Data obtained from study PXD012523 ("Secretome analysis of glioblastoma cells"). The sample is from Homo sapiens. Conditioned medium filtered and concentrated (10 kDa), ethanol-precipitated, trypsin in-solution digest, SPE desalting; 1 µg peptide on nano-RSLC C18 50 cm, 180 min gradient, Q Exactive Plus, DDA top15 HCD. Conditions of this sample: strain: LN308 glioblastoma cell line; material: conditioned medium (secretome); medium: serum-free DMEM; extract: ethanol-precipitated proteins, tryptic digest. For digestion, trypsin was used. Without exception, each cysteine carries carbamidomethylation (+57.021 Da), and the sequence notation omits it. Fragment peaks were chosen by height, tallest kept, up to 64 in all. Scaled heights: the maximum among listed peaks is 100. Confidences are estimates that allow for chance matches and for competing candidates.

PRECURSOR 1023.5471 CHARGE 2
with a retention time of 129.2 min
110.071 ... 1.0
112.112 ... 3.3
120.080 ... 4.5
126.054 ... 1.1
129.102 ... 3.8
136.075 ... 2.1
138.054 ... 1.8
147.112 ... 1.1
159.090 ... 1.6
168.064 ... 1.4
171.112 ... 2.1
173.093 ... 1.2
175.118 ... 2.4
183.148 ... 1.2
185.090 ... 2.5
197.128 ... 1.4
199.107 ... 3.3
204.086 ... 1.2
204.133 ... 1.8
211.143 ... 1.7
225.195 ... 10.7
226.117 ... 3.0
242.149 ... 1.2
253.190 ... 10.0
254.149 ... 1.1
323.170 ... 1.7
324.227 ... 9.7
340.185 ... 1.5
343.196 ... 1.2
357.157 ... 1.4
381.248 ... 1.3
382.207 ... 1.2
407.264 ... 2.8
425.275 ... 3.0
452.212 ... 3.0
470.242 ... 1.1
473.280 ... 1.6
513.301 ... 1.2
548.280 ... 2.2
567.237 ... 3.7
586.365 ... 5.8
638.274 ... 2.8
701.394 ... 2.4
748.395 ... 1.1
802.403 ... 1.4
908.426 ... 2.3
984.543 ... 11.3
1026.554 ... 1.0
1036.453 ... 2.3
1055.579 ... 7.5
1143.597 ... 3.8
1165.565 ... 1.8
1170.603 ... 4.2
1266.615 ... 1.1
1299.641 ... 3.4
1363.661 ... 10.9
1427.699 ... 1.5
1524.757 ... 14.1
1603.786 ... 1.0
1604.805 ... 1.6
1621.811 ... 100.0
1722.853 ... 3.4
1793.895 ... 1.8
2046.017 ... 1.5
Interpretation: (+26)-ILATPPQEDAPSVDIANIR [85%]
Modifications: an acetaldehyde adduct on the N-terminus; Error: +0.2 ppm; Bonds covered: 13 of 18; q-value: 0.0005; Neutral mass: 2045.080 Da; Residues the ladder does not order: I1-L2, P11-V13, A16-I18
Assignments:
y15	1621.811
y14	1524.757
y9	984.543
a2	225.195
b2	253.190
b3	324.227
y10	1055.579
y5	586.365
y11	1170.603
PPQED internal	567.237
y16	1722.853
y12	1299.641
a1	112.112
TP internal	199.107
PPQE internal	452.212
b4	425.275
PQ internal	226.117
PPQEDA internal	638.274
b4-18	407.264
PS internal	185.090
y6	701.394
y1	175.118
TP-28 internal	171.112
y17	1793.895
PPQ internal	323.170
y4	473.280
y13	1427.699
y15-18^2	802.403
AT internal	173.093
y15-18	1603.786